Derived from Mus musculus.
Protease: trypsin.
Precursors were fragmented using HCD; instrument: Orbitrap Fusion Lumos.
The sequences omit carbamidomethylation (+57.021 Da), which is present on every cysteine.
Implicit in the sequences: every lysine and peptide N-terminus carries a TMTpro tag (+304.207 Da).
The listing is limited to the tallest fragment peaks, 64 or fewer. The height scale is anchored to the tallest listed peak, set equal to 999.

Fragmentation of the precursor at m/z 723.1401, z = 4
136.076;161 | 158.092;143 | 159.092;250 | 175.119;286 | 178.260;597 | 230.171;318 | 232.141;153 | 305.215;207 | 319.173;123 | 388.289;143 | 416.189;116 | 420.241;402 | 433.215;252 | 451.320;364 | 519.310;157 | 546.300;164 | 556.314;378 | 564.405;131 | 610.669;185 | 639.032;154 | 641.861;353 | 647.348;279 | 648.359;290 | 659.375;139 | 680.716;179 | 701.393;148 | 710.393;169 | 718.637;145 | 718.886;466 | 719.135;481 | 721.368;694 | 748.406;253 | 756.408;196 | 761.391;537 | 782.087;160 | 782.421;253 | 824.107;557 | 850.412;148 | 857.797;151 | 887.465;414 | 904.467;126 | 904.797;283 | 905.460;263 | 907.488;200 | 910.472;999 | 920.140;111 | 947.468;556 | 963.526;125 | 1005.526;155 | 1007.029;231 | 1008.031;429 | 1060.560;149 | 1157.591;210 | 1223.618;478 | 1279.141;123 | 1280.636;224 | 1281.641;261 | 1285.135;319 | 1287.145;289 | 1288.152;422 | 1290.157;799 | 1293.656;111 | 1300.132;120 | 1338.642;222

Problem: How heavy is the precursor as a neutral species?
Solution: 2888.531 Da, where the mass equals 4 times (m/z − 1.00728).

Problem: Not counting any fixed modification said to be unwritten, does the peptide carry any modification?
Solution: No modification to report.

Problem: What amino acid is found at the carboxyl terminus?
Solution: Residue: arginine (R).

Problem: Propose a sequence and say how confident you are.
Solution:
* DVSDEKLRDYIWNTLNSGR, probability 99%

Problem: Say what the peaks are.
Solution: {"136.08": "immonium Y", "158.09": "y1-NH3", "159.09": "immonium W", "175.12": "y1", "232.14": "y2", "305.22": "cleaved tag", "319.17": "y3", "416.19": "y4-NH3", "420.24": "b1", "433.22": "y4", "519.31": "b2", "546.30": "y5", "556.31": "b9^3+", "610.67": "b10^3+", "641.86": "b6^2+", "647.35": "y6", "648.36": "b11^3+", "680.72": "y14^3+", "710.39": "b12^3+", "718.64": "p-H2O^4+", "718.89": "p-NH3^4+", "719.14": "p-NH3^4+ isotope", "721.37": "b4", "748.41": "b13^3+", "761.39": "y7", "782.09": "b14^3+", "782.42": "b14^3+ isotope", "824.11": "y18^3+", "850.41": "b5", "857.80": "b16^3+", "947.47": "y8", "963.53": "b11-NH3^2+", "1060.56": "y9", "1223.62": "y10", "1338.64": "y11"}

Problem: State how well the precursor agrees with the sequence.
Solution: m/z calculated: 723.1392. Resulting error: +1.2 ppm.